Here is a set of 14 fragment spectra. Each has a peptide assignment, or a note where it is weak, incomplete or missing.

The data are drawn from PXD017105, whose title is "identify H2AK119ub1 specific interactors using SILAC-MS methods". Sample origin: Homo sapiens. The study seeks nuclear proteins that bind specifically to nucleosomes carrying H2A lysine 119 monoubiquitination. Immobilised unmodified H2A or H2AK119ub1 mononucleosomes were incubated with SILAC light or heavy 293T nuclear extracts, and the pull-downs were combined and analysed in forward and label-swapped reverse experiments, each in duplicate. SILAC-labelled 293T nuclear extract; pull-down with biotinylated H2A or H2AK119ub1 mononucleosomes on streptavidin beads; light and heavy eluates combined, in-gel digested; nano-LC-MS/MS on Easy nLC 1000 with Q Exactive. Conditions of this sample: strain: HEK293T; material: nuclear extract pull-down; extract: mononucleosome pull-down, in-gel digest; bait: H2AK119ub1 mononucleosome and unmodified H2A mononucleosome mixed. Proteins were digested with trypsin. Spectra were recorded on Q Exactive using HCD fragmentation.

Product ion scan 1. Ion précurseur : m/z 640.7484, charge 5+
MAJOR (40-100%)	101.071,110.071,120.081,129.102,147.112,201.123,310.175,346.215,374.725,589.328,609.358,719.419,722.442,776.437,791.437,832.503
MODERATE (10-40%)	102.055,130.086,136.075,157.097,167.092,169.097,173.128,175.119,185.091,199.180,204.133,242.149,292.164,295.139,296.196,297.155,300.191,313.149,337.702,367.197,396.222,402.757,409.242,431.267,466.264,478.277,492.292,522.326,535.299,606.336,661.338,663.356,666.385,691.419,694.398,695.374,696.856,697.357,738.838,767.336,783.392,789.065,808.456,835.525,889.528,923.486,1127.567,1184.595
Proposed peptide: AGLLHNILPSQSTDLH(cam)HSVGTELLSLVYK
Confidence: 10%
Competing matches: AGLLHNILPSQSTDLHH(cam)SVGTELLSLVYK - 10%; AGLLHNILPSQSTD(cam)LHHSVGTELLSLVYK - 10%; AGLLHNILPSQSTDLHHSVGTE(cam)LLSLVYK - 5%
Localization is not certain.
Annotation (first sequence): 147.112 y1, 310.175 y2, 409.242 y3, 522.326 y4, 609.358 y5, 722.442 y6, 835.525 y7, 242.149 b3, 492.292 b5, 606.336 b6, 719.419 b7, 832.503 b8, 789.065 b22^3+, 129.102 y1-18, 130.086 y1-17, 292.164 y2-18, 1127.567 y20-17^2+, 101.071 a2, 691.419 a7, 295.139 internal PSQ-18, 300.191 internal SLV, 313.149 internal PSQ, 478.277 internal LLHN, 102.055 immonium E, 110.071 immonium H, 136.075 immonium Y

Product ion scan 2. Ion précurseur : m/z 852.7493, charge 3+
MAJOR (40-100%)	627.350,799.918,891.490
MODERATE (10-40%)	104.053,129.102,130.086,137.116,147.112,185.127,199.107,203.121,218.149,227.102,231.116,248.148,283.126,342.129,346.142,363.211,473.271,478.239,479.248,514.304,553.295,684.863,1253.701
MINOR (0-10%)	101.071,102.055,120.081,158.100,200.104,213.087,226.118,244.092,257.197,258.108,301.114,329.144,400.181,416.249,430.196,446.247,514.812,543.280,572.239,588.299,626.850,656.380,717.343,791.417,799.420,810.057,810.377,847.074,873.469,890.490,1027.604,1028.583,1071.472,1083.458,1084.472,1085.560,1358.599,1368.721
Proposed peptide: KKD(cam)QVTAQEIFQDNHEDGPTAK
Confidence: 55%
Competing matches: KKDQVTAQE(cam)IFQDNHEDGPTAK - 10%
Localization is not certain.
Annotation (first sequence): 147.112 y1, 218.149 y2, 416.249 y4, 473.271 y5, 588.299 y6, 717.343 y7, 1083.458 y10, 1358.599 y12, 257.197 b2, 129.102 b2^2+, 656.380 b5, 1085.560 b9, 543.280 b9^2+, 130.086 y1-17, 847.074 precursor-17^3+, 101.071 immonium Q, 102.055 immonium E, 120.081 immonium F

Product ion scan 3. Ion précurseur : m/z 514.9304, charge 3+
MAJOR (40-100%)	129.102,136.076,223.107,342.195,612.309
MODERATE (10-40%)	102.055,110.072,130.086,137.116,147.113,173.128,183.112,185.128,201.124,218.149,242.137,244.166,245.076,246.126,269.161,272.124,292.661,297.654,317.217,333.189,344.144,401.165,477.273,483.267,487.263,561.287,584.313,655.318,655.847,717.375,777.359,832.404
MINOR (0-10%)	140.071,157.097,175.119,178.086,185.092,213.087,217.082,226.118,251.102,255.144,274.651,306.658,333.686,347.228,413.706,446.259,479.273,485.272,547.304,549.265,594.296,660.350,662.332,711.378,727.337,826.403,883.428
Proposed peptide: (+26)-RKGDEVDGVDEVAK
Confidence: 80%
Annotation: 147.113 y1, 218.149 y2, 317.217 y3, 446.259 y4, 561.287 y5, 660.350 y6, 717.375 y7, 832.404 y8, 483.267 b4, 242.137 b4^2+, 612.309 b5, 306.658 b5^2+, 711.378 b6, 826.403 b7, 413.706 b7^2+, 883.428 b8, 549.265 b10^2+, 129.102 y1-18, 130.086 y1-17, 201.124 y2-17, 594.296 b5-18, 297.654 b5-18^2+, 584.313 a5, 272.124 internal VDG, 344.144 internal DEV, 401.165 internal GDEV, 102.055 immonium E

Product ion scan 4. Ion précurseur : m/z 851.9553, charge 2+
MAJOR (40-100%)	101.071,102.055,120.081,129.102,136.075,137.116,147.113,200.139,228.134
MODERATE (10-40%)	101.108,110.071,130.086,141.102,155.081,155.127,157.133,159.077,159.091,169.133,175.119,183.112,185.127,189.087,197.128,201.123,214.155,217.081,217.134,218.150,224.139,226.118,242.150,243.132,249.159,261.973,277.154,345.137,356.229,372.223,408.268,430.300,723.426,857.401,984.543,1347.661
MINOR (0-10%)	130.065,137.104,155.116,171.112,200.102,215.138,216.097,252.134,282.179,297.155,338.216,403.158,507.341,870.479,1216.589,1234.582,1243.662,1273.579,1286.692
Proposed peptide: KNILEE(cam)SLC(cam)ELVAK
Confidence: 15%
Competing matches: KNILE(cam)ESLC(cam)ELVAK - 15%
Localization is not certain.
Annotation (first sequence): 147.113 y1, 218.150 y2, 430.300 y4, 1234.582 y10, 1347.661 y11, 356.229 b3, 984.543 b8, 129.102 y1-18, 130.086 y1-17, 200.139 y2-18, 201.123 y2-17, 1216.589 y10-18, 226.118 b2-17, 338.216 b3-18, 101.108 a1, 102.055 immonium E

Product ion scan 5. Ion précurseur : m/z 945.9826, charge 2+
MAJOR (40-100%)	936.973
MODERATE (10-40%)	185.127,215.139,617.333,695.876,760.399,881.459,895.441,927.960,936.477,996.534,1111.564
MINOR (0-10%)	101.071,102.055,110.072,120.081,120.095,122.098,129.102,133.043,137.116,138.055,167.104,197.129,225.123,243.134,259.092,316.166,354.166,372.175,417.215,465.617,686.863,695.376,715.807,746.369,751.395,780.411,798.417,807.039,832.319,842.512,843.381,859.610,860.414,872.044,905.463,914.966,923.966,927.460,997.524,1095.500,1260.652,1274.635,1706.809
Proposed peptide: ELEELR(+10)DK(+8)NESLTMR(+10)
Confidence: 99%
Calculated monoisotopic mass: 1889.9511 Da; Cleavages seen: 12 of 14
Annotation: 185.127 y1, 316.166 y2, 417.215 y3, 617.333 y5, 746.369 y6, 860.414 y7, 996.534 y8, 1111.564 y9, 695.876 y11^2+, 760.399 y12^2+, 881.459 y14^2+, 243.134 b2, 372.175 b3, 780.411 b6, 895.441 b7, 1274.635 b10, 843.381 y7-17, 1260.652 y10-17, 686.863 y11-18^2+, 751.395 y12-18^2+, 225.123 b2-18, 354.166 b3-18, 102.055 a1, 215.139 a2, 936.973 precursor-18^2+, 259.092 internal EE

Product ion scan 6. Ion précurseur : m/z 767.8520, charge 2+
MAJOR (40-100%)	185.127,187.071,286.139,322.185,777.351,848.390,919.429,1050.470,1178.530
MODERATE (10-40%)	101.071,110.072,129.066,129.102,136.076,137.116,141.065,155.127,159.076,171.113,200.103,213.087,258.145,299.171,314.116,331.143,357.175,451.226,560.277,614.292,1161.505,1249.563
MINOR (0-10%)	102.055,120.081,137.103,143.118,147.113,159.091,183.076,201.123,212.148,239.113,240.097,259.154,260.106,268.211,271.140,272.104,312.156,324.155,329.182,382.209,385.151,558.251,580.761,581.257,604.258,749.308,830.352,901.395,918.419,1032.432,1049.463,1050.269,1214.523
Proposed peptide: GEVAQMAAYYEHR(+10)
Confidence: 99%
Calculated monoisotopic mass: 1533.6910 Da; Cleavages seen: 11 of 12
Annotation: 185.127 y1, 322.185 y2, 451.226 y3, 614.292 y4, 777.351 y5, 848.390 y6, 919.429 y7, 1050.470 y8, 1178.530 y9, 1249.563 y10, 187.071 b2, 286.139 b3, 357.175 b4, 1161.505 y9-17, 580.761 y9-18^2+, 581.257 y9-17^2+, 159.076 a2, 258.145 a3, 329.182 a4, 143.118 internal VA-28, 171.113 internal VA, 200.103 internal AQ, 260.106 internal QM, 299.171 internal VAQ, 331.143 internal AQM, 101.071 immonium Q, 102.055 immonium E, 110.072 immonium H, 136.076 immonium Y

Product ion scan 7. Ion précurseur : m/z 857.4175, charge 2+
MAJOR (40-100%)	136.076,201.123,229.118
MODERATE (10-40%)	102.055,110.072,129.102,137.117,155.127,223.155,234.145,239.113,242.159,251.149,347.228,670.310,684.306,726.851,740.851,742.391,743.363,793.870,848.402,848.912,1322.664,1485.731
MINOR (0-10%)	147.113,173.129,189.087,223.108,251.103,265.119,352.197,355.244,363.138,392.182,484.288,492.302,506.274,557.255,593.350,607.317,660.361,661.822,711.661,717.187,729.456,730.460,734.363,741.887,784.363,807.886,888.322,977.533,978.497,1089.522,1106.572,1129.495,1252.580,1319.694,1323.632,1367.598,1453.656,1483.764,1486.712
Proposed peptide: VEYSEEELKTHISK + a sodium ion in place of a proton (+21.982 Da) (site open)
Confidence: 90%
Annotation: 147.113 y1, 234.145 y2, 347.228 y3, 484.288 y4, 977.533 y8, 1106.572 y9, 1322.664 y11, 661.822 y11^2+, 1485.731 y12, 743.363 y12^2+, 807.886 y13^2+, 229.118 b2, 392.182 b3, 888.322 b7, 1129.495 b9, 1367.598 b11, 684.306 b11^2+, 740.851 b12^2+, 784.363 b13^2+, 129.102 y1-18, 734.363 y12-18^2+, 201.123 a2, 848.402 precursor-18^2+, 848.912 precursor-17^2+, 223.108 internal YS-28, 223.155 internal HI-28, 239.113 internal TH, 251.103 internal YS, 251.149 internal HI, 352.197 internal THI, 102.055 immonium E, 110.072 immonium H, 136.076 immonium Y

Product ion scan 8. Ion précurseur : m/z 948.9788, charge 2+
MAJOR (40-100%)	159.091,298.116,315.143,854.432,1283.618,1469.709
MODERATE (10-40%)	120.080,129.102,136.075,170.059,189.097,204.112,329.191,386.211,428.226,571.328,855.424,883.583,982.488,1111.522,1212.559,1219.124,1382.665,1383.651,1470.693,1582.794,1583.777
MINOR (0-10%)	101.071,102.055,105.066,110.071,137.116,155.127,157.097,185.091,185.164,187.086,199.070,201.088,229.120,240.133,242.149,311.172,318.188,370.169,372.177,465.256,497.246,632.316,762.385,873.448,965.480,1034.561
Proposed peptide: WQLSVATEQPE(cam)LEGPR
Confidence: 60%
Competing matches: WQLSVATEQPELE(cam)GPR - 10%
Localization is not certain.
Annotation (first sequence): 329.191 y3, 854.432 y7, 982.488 y8, 1111.522 y9, 1283.618 y11, 1469.709 y13, 1582.794 y14, 315.143 b2, 428.226 b3, 298.116 b2-17, 497.246 b4-18, 242.149 internal QL, 101.071 immonium Q, 102.055 immonium E, 159.091 immonium W

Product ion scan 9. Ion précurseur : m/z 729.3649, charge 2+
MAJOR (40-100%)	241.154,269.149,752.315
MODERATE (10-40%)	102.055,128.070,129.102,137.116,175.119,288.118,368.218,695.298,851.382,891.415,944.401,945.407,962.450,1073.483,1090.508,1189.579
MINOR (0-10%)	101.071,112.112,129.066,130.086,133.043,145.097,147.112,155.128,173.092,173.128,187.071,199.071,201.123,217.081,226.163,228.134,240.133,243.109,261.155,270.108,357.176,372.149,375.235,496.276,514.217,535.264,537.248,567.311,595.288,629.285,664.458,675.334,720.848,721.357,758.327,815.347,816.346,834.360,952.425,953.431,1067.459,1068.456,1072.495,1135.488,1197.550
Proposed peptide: (+26)-LEVQATDREENK
Confidence: 85%
Calculated monoisotopic mass: 1456.7158 Da; Cleavages seen: 7 of 11
Annotation: 147.112 y1, 261.155 y2, 675.334 y5, 891.415 y7, 962.450 y8, 1090.508 y9, 1189.579 y10, 595.288 y10^2+, 269.149 b2, 368.218 b3, 496.276 b4, 567.311 b5, 129.102 y1-18, 130.086 y1-17, 1072.495 y9-18, 1073.483 y9-17, 537.248 y9-17^2+, 112.112 a1, 241.154 a2, 720.848 precursor-17^2+, 145.097 internal AT-28, 173.092 internal AT, 199.071 internal TD-18, 217.081 internal TD, 228.134 internal VQ, 270.108 internal ATD-18, 288.118 internal ATD, 357.176 internal EVQ, 101.071 immonium Q, 102.055 immonium E

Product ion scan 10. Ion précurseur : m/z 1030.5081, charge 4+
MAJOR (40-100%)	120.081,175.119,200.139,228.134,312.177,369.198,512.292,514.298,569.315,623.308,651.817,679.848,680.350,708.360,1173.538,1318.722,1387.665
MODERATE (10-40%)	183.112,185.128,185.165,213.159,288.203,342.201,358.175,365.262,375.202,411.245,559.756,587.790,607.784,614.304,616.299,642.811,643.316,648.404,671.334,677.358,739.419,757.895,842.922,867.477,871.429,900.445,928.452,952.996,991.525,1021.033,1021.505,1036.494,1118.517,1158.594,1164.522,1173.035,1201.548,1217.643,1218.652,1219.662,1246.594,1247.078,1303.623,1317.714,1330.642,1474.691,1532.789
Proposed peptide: QVFAENKD(cam)EIALVLFGTDGTDNPLSGGDQYQNITVHR
Confidence: 25%
Competing matches: QVFAENKDE(cam)IALVLFGTDGTDNPLSGGDQYQNITVHR - 20%; QVFAE(cam)NKDEIALVLFGTDGTDNPLSGGDQYQNITVHR - 20%; QVFAENK(cam)DEIALVLFGTDGTDNPLSGGDQYQNITVHR - 5%
Localization is not certain.
Annotation (first sequence): 175.119 y1, 312.177 y2, 411.245 y3, 512.292 y4, 739.419 y6, 867.477 y7, 1158.594 y9, 1330.642 y11, 1387.665 y12, 1474.691 y13, 842.922 y15^2+, 1036.494 y19^2+, 1173.035 y22^2+, 228.134 b2, 375.202 b3, 1118.517 b9, 559.756 b9^2+, 616.299 b10^2+, 651.817 b11^2+, 708.360 b12^2+, 757.895 b13^2+, 1164.522 y22-17^2+, 358.175 b3-17, 607.784 b10-17^2+, 642.811 b11-18^2+, 200.139 a2, 185.128 internal IA, 185.165 internal LV-28, 213.159 internal LV, 120.081 immonium F, 1173.538 y22^2+ M+1

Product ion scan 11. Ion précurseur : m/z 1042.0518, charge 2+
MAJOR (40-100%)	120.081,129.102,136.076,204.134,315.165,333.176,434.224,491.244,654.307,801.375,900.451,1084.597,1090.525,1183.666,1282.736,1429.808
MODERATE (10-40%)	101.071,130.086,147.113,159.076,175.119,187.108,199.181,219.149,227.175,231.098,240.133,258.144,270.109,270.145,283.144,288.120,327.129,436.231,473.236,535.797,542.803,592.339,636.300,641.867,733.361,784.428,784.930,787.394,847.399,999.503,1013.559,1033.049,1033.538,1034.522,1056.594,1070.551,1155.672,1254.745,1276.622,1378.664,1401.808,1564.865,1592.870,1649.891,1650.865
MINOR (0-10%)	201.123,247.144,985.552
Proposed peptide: IISSDRDLLAVVFYGTE(cam)K
Confidence: 40%
Annotation: 147.113 y1, 333.176 y2, 434.224 y3, 491.244 y4, 654.307 y5, 801.375 y6, 900.451 y7, 999.503 y8, 1070.551 y9, 784.428 y13^2+, 227.175 b2, 787.394 b7, 1013.559 b9, 1084.597 b10, 542.803 b10^2+, 1183.666 b11, 592.339 b11^2+, 1282.736 b12, 641.867 b12^2+, 1429.808 b13, 1592.870 b14, 1649.891 b15, 129.102 y1-18, 130.086 y1-17, 315.165 y2-18, 473.236 y4-18, 636.300 y5-18, 199.181 a2, 1155.672 a11, 1254.745 a12, 1401.808 a13, 1564.865 a14, 1033.049 precursor-18^2+, 1033.538 precursor-17^2+, 159.076 internal GT, 201.123 internal IS, 219.149 internal VF-28, 247.144 internal VF, 270.109 internal TE(cam)-18, 288.120 internal TE(cam), 120.081 immonium F, 136.076 immonium Y, 784.930 y13^2+ M+1

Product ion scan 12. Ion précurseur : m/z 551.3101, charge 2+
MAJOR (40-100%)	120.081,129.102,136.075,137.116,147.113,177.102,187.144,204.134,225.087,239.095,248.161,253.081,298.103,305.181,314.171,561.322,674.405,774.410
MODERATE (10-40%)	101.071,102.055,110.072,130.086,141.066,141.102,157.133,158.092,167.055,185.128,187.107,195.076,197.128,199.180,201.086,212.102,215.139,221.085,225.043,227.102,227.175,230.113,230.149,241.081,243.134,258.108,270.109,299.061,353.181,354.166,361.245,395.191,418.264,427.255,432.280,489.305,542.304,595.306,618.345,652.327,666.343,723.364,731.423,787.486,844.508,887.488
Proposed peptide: QELLE(cam)ALTK
Confidence: 65%
Annotation: 147.113 y1, 248.161 y2, 361.245 y3, 432.280 y4, 618.345 y5, 731.423 y6, 844.508 y7, 258.108 b2, 129.102 y1-18, 130.086 y1-17, 230.149 y2-18, 241.081 b2-17, 353.181 b3-18, 354.166 b3-17, 652.327 b5-18, 723.364 b6-18, 101.071 a1, 230.113 a2, 542.304 precursor-18^2+, 102.055 immonium E

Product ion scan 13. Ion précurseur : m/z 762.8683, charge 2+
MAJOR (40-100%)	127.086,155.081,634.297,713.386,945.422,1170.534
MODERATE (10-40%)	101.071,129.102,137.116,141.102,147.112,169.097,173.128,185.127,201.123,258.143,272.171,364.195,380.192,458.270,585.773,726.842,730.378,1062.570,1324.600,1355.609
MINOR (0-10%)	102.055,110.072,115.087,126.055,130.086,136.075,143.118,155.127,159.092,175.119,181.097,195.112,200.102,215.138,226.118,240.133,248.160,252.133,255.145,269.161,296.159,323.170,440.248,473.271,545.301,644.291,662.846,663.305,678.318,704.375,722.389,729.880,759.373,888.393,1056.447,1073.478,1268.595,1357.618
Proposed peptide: SLGPPQGEED(cam)SVPR
Confidence: 35%
Competing matches: SLGPPQGEE(cam)DSVPR - 35%; SLGPPQGE(cam)EDSVPR - 5%
Localization is not certain.
Annotation (first sequence): 175.119 y1, 272.171 y2, 458.270 y4, 888.393 y7, 945.422 y8, 1073.478 y9, 1170.534 y10, 585.773 y10^2+, 634.297 y11^2+, 1324.600 y12, 201.123 b2, 258.143 b3, 255.145 y2-17, 1056.447 y9-17, 240.133 b3-18, 173.128 a2, 127.086 internal GP-28, 155.081 internal GP, 195.112 internal PP, 226.118 internal PQ, 252.133 internal GPP, 323.170 internal PPQ, 380.192 internal GPPQ, 101.071 immonium Q, 102.055 immonium E

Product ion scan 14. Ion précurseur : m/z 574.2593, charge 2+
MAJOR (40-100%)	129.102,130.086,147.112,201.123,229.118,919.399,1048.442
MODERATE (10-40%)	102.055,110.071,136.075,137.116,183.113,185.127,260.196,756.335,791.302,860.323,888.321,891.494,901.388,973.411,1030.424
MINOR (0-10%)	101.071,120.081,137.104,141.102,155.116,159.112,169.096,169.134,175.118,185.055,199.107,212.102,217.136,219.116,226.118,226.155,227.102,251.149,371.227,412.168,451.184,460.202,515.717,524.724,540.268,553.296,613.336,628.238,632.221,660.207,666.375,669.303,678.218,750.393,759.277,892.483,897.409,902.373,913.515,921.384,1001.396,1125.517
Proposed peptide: VEYSEEELK with a sodium ion in place of a proton (+21.982 Da); the site is not settled
Confidence: 90%
Annotation: 147.112 y1, 260.196 y2, 669.303 y5, 756.335 y6, 919.399 y7, 460.202 y7^2+, 1048.442 y8, 524.724 y8^2+, 229.118 b2, 759.277 b6, 888.321 b7, 1001.396 b8, 129.102 y1-18, 130.086 y1-17, 371.227 y3-18, 901.388 y7-18, 902.373 y7-17, 1030.424 y8-18, 515.717 y8-18^2+, 201.123 a2, 860.323 a7, 973.411 a8, 102.055 immonium E, 136.075 immonium Y